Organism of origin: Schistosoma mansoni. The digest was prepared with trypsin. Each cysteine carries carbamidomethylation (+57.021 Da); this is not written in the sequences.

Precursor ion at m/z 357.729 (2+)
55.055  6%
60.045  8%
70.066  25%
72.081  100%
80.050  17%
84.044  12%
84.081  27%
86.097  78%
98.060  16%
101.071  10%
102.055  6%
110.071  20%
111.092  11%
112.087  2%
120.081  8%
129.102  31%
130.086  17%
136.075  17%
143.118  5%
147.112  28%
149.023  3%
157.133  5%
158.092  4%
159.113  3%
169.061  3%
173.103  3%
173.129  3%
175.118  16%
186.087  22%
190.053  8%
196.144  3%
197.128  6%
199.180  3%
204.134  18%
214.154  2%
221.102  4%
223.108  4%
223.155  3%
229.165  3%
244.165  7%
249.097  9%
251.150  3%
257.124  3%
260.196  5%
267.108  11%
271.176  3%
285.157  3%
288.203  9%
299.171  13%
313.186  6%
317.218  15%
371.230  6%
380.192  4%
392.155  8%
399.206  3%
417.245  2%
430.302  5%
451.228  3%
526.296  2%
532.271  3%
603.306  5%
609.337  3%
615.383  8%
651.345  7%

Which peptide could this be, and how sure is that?
VGQILGK
Est. probability: 98%

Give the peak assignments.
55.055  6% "?"
60.045  8% "?"
70.066  25% "?"
72.081  100% "immonium V"
80.050  17% "?"
84.044  12% "immonium Q-NH3"
84.081  27% "immonium K-NH3"
86.097  78% "immonium L/I"
98.060  16% "?"
101.071  10% "immonium Q"
102.055  6% "?"
110.071  20% "?"
111.092  11% "?"
112.087  2% "?"
120.081  8% "?"
129.102  31% "a2"
130.086  17% "y1-NH3"
136.075  17% "?"
143.118  5% "?"
147.112  28% "y1"
149.023  3% "?"
157.133  5% "?"
158.092  4% "internal-GQ-CO"
159.113  3% "?"
169.061  3% "?"
173.103  3% "?"
173.129  3% "?"
175.118  16% "?"
186.087  22% "internal-GQ"
190.053  8% "?"
196.144  3% "?"
197.128  6% "?"
199.180  3% "?"
204.134  18% "y2"
214.154  2% "?"
221.102  4% "?"
223.108  4% "?"
223.155  3% "?"
229.165  3% "?"
244.165  7% "?"
249.097  9% "?"
251.150  3% "?"
257.124  3% "?"
260.196  5% "?"
267.108  11% "?"
271.176  3% "?"
285.157  3% "b3"
288.203  9% "?"
299.171  13% "internal-GQI"
313.186  6% "?"
317.218  15% "y3"
371.230  6% "?"
380.192  4% "?"
392.155  8% "?"
399.206  3% "?"
417.245  2% "?"
430.302  5% "y4"
451.228  3% "?"
526.296  2% "?"
532.271  3% "?"
603.306  5% "?"
609.337  3% "?"
615.383  8% "y6"
651.345  7% "?"

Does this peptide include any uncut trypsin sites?
Zero.

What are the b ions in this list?
b3.

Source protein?
Serine/threonine protein phosphatase 2a regulatory subunit A, putative (G4LUR0), residues 543 to 549.